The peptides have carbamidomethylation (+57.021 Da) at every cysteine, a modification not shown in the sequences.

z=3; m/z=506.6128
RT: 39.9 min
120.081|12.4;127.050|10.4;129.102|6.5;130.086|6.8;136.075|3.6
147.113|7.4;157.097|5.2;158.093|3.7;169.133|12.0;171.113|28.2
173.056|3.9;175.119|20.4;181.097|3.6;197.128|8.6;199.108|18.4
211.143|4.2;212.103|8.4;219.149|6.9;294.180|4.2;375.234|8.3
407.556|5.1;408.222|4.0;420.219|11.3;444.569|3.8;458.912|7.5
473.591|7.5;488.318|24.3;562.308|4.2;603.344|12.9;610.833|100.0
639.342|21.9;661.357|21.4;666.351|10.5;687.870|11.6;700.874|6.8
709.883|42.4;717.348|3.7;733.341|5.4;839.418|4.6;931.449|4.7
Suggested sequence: not identified
Measured neutral mass: 1516.817 Da

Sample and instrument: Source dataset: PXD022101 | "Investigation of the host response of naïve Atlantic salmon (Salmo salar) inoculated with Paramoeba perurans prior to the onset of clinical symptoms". Organism(s): Salmo salar. Conditions of this sample: material: blood serum. The peptides result from digestion with trypsin. Spectra were acquired by HCD fragmentation; the instrument was Q Exactive.